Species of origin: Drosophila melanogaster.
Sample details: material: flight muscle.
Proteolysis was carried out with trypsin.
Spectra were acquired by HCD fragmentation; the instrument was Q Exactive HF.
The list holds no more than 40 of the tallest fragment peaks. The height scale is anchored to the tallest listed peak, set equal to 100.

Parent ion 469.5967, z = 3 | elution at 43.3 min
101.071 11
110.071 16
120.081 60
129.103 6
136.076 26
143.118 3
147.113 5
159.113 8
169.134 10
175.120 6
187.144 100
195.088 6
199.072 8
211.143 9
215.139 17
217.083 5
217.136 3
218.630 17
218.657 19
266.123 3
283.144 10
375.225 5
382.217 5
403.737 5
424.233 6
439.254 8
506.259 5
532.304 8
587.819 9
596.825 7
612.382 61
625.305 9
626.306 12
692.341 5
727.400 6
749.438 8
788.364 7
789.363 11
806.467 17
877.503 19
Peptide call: TLESVAGHPQIVR
Confidence in the match: confident
Close rivals: n/a
Mods: none; Monoisotopic mass: 1405.7678 Da; Intensity explained: 57%; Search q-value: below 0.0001; Protein: UPAR/Ly6 domain-containing protein bero (bero, Q9VII1); Protein's organism: Drosophila melanogaster
Annotated peaks: 175.120: y_1, 612.382: y_5, 749.438: y_6, 375.225: y_6²⁺, 806.467: y_7, 403.737: y_7²⁺, 877.503: y_8, 439.254: y_8²⁺, 532.304: y_10²⁺, 596.825: y_11²⁺, 215.139: b_2, 587.819: y_11-H2O²⁺, 187.144: a_2, 195.088: int GH, 199.072: int ES-H2O, 217.083: int ES, 266.123: int AGH, 101.071: Imm-Q, 110.071: Imm-H